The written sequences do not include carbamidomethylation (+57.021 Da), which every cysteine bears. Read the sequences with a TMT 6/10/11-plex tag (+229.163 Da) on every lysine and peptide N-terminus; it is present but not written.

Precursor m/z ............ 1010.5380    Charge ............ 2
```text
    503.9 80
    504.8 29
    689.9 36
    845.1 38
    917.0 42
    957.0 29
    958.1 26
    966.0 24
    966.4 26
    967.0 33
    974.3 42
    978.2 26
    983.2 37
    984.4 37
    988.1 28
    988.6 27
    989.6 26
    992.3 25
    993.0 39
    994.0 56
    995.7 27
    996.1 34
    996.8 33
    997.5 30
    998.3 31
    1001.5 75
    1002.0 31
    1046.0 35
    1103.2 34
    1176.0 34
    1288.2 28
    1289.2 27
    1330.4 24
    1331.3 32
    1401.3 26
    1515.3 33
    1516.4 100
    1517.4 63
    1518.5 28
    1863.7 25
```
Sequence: MEAENLEQ(+0.98)LIDQK
ID confidence: 0.98
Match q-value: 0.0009
Species: Homo sapiens
Observed mass: 2019.061 Da
Order taken from the database: M1-E4, N5-L6, Q12-K13
Ion assignments:
503.9 y_2 +QK
845.1 y_5 +LID
974.3 y_6 +Q(+0.98)
1103.2 y_7 +E
1330.4 y_9 +NL
689.9 b_4
917.0 b_6 +NL
1046.0 b_7 +E
1288.2 b_9 +Q(+0.98)L
1401.3 b_10 +I
1516.4 b_11 +D
1001.5 p-H2O++
1002.0 p-NH3++
504.8 y_2 13C
1289.2 b_9 13C
1517.4 b_11 13C

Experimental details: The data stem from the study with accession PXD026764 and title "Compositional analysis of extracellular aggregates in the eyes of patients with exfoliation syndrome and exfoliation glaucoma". The origin of the sample is Homo sapiens. Sample details: material: lens capsule; fraction: 17% acetonitrile elution step. Cleaved with trypsin. Spectra from Orbitrap Fusion, fragmentation method CID. Low-resolution MS/MS; allow 0.5 m/z on fragment masses.